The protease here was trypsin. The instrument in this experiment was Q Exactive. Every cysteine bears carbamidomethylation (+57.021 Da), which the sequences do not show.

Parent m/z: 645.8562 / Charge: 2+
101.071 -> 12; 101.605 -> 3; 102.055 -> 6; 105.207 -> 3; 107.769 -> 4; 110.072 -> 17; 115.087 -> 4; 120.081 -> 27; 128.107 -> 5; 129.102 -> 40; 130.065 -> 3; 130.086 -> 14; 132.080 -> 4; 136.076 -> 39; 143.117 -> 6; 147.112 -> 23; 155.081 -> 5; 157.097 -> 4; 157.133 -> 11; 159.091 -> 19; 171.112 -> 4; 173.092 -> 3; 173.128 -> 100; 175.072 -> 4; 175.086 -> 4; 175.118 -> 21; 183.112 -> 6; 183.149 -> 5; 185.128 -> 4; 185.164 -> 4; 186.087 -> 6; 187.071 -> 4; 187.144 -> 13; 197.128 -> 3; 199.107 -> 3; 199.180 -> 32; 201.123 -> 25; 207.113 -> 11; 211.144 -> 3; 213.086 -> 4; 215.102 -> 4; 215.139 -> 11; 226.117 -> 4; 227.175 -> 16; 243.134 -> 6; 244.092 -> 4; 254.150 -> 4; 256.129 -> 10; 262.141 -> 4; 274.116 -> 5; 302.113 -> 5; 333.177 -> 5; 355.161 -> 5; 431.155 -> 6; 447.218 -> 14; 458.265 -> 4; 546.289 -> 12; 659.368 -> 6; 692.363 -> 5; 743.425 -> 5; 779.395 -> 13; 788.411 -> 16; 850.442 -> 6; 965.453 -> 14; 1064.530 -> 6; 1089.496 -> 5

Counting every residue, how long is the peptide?
The peptide is 12 residues long.

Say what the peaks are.
120.081 → imm. F
175.118 → y1
199.180 → a2
227.175 → b2
458.265 → y4
692.363 → y6
779.395 → y7
850.442 → y8
965.453 → y9
1064.530 → y10

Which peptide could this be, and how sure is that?
1) LLVDASFSPVSR (99%)

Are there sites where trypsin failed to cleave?
No site was missed.

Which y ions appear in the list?
y1, y4, y6, y7, y8, y9 and y10.

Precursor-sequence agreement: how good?
From the calculated m/z, 645.8563, an error of -0.1 ppm follows.

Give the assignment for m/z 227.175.
Peak at m/z 227.175, assigned b2: the first 2 residues (LL), charge 1+.